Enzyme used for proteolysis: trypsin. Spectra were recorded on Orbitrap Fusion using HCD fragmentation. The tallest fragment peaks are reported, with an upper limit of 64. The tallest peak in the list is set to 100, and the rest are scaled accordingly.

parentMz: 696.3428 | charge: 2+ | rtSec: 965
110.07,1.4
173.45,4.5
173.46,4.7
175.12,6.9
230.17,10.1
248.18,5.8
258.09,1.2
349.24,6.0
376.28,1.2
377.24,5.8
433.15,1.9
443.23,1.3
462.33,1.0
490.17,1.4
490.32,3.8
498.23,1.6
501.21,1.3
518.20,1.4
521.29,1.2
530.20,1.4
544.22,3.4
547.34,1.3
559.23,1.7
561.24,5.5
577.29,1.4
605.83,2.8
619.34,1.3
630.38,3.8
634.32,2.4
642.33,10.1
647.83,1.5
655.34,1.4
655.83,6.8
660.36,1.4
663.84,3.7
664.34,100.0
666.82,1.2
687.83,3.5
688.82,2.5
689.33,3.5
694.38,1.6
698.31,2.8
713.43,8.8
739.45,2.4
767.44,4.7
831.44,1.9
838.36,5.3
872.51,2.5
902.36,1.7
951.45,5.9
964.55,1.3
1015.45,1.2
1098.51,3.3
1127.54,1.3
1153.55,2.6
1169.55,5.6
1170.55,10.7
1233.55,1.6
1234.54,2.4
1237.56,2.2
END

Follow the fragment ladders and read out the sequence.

Precursor at m/z 696.3428 and 2+, hence neutral mass 1390.671 Da.

y series, read from the C-terminus, beginning at water plus a proton (19.018):
y1 175.12: +156.10 = R
y ion 561.24: +386.12 = an unassigned stretch
y ion 698.31: +137.07 = H
y ion 902.36: +204.05 = tentatively G + M(+15.99), order unknown
y ion 1015.45: +113.09 = L/I
Remaining mass between the last y ion and MH+: 376.23 = F with the terminal +229.16

From the N-terminus, the b series, with one proton (1.007) as its origin:
b1 377.24: +376.23 = F with the terminal +229.16
b2 490.32: +113.08 = L/I
b3 547.34: +57.02 = G
b4 694.38: +147.04 = M(+15.99)
b5 831.44: +137.06 = H

Reading, N- to C-terminus: (+229.16)-FLGM(+15.99)H<386.12>R (unresolved stretches are given as masses). Any L could be I.

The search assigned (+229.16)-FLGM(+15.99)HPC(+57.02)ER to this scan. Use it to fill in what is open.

386.12: PC(+57.02)E, 386.126 by calculation
Peptide mass: 1390.669 Da (calculated).

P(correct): 0.99
Peak annotations: y1+ (175.12) | y4+ (561.24) | y5+ (698.31) | y7+ (902.36) | y8+ (1015.45) | b1+ (377.24) | b2+ (490.32) | b3+ (547.34) | b4+ (694.38) | b5+ (831.44) | y4-NH3+ (544.22) | y7-CH4SO+ (838.36) | y8-CH4SO+ (951.45) | b4-CH4SO+ (630.38) | b5-CH4SO+ (767.44) | a1+ (349.24) | a2+ (462.33) | prec-CH4SO++ (664.34) | prec-NH3++ (687.83) | immonium H (110.07) | intact tag (230.17)